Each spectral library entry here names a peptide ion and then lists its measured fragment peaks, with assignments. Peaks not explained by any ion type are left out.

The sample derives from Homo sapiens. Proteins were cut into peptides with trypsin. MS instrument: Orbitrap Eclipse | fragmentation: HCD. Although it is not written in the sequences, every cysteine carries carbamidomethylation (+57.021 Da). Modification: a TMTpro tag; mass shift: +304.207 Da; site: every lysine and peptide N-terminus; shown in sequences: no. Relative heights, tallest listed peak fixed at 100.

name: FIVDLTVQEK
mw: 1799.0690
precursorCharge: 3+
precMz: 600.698
mass_to_charge: [993.590,975.581,892.544,807.487,779.461,708.420,691.394,690.410,664.434,580.362,565.366,562.351,537.371,452.282,451.319,424.287,345.708,305.214,215.102,201.123,183.112,173.128,120.080]
height: [7,28,16,7,100,30,23,8,41,40,66,10,5,46,79,7,14,21,7,19,6,7,14]
assignment: ["b6","b6-H2O","b5","y4","b4","y3","y3-NH3","y3-H2O","b3","y2","b2","y2-H2O","a2","b1","y1","a1","y3-H2O 2+","intact tag","internal-VD","internal-TV","internal-TV-H2O","internal-TV-CO","imm(F)"]
ID confidence: 0.99

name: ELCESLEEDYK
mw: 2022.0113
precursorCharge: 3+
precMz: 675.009
mass_to_charge: [1409.639,1165.569,1036.526,1018.516,1008.532,987.492,969.482,923.443,905.432,895.448,858.449,840.439,836.411,808.417,729.408,707.369,679.374,614.381,547.339,519.345,451.318,434.255,374.118,356.107,307.694,305.213,290.079,259.091,243.133,241.081,215.138,201.122,173.128,136.075]
height: [5,9,15,9,5,16,7,65,63,8,29,9,39,8,40,42,10,59,70,4,100,42,4,9,4,14,7,7,10,13,5,5,11,24]
assignment: ["b9","b7","b6","b6-H2O","a6","y5","y5-H2O","b5","b5-H2O","a5","y4","y4-H2O","b4","a4","y3","b3","a3","y2","b2","a2","y1","b1","internal-EED","internal-EED-H2O","y2 2+","intact tag","internal-CE","internal-EE","internal-LE","internal-EE-H2O","internal-LE-CO","internal-SL","internal-SL-CO","imm(Y)"]
ID confidence: 0.99

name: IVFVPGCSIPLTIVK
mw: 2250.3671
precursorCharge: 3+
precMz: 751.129
mass_to_charge: [1277.719,1259.706,1164.634,1146.624,1077.603,974.652,956.641,917.573,877.600,763.500,735.506,664.433,663.470,646.427,636.438,550.386,524.343,517.365,515.226,489.370,487.830,478.825,451.318,425.274,418.297,402.143,390.302,315.111,312.191,305.213,294.180,215.138,211.143,197.128,187.143,183.148,155.081,120.080]
height: [5,2,6,7,2,26,2,3,3,100,8,55,14,1,5,49,1,22,1,1,3,3,36,4,19,5,7,10,13,5,19,4,11,1,3,14,6,2]
assignment: ["b9","b9-H2O","b8","b8-H2O","b7","y6","y6-H2O","b6","y5","b4","a4","b3","y3","b3-H2O","a3","y2","internal-PLTIV","b2","internal-PGCSI","a2","y6 2+","y6-H2O 2+","y1","internal-IPLT","b1","internal-PGCS","a1","internal-PGC","internal-PLT","intact tag","internal-PLT-H2O","internal-LT","internal-IP","internal-VP","internal-LT-CO","internal-IP-CO","internal-PG","imm(F)"]
ID confidence: 0.99

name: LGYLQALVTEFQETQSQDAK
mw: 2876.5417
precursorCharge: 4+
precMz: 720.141
mass_to_charge: [1210.617,1192.606,1162.711,1081.576,1063.642,980.527,963.505,950.559,879.522,852.471,765.439,751.464,748.412,638.381,637.381,610.386,522.355,506.223,475.318,451.318,418.297,405.175,378.165,305.213,276.133,258.107,242.149,231.097,216.097,136.075,120.080]
height: [6,5,6,11,17,6,6,43,21,28,14,37,10,100,40,7,40,6,16,83,16,6,5,12,13,6,14,11,6,6,14]
assignment: ["y8","y8-H2O","b8","y7","b7","y6","y6-NH3","b6","b5","y5","y4","b4","y4-NH3","b3","y3","a3","y2","internal-TEFQ","b2","y1","b1","internal-EFQ","internal-TEF","intact tag","internal-FQ","internal-QE","internal-LQ","internal-TE","internal-QS","imm(Y)","imm(F)"]
ID confidence: 0.99

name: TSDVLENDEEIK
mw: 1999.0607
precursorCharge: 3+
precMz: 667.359
mass_to_charge: [1436.667,1178.580,1063.553,1051.553,949.512,937.513,921.517,822.486,820.470,804.475,792.474,707.386,693.443,679.392,675.433,608.318,564.402,493.292,488.160,472.201,451.318,406.260,374.117,359.118,341.108,305.213,259.091,245.076,243.133,241.081,230.076,217.081,215.138,202.081]
height: [4,5,6,3,27,6,2,8,51,5,3,100,18,8,6,76,51,3,4,3,99,7,4,10,9,8,5,7,8,5,9,4,5,3]
assignment: ["b10","b8","b7","y6","b6","y5","a6","y4","b5","y4-H2O","a5","b4","y3","a4","y3-H2O","b3","y2","b2","internal-ENDE","internal-LEND","y1","b1","internal-DEE","internal-END","internal-END-H2O","intact tag","internal-EE","internal-DE","internal-LE","internal-EE-H2O","internal-ND","internal-DE-CO","internal-LE-CO","internal-ND-CO"]
ID confidence: 0.99